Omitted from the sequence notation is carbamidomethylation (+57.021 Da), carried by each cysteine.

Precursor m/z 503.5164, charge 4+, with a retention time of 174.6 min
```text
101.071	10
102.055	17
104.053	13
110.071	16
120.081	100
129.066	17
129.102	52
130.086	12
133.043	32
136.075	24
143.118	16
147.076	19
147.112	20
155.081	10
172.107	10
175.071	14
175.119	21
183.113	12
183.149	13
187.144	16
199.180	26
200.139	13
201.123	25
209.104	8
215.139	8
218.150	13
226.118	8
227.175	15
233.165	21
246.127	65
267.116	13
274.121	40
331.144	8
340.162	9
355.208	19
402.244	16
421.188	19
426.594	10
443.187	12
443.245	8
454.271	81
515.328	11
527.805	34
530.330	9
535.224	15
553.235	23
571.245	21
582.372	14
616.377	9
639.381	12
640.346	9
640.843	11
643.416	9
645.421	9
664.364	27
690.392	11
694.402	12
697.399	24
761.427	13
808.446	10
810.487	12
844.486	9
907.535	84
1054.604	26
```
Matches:
#1 SSGGPGAGLCLFPLDKVHAK (99%)
Mods: only the fixed ones; Theoretical neutral mass: 2010.0357 Da; Error: +0.4 ppm; Explained intensity: 63%; Backbone bonds with an ion: 12 of 19; Source protein: Plexin-B2 (PLXNB2, O15031); Location: 303-322; Organism: Homo sapiens; Residues whose order the peaks leave open: G3-G6, A7-G8, C10-L11, K16-V17
Peak annotations:
internal GA-CO: 101.071
imm H: 110.071
imm F: 120.081
internal GA: 129.066
y1-H2O: 129.102
y1-NH3: 130.086
imm C(cam): 133.043
a2: 147.076
y1: 147.112
internal GP: 155.081
b2: 175.071
y2-H2O: 200.139
y2-NH3: 201.123
internal HA: 209.104
y2: 218.150
internal PGA: 226.118
internal LC-CO: 246.127
internal LC: 274.121
internal GLC: 331.144
y3: 355.208
internal CLF: 421.188
b6: 443.187
y11+++: 443.245
y9++: 527.805
b8-H2O: 553.235
b8: 571.245
y5: 582.372
y11++: 664.364
internal PLDKVH: 690.392
y6: 697.399
y7: 810.487
y8: 907.535
y9: 1054.604

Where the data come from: The material is from Homo sapiens. Sample conditions: material: cell line; strain: OVCA433. Digestion: trypsin. Peptides were fragmented with HCD.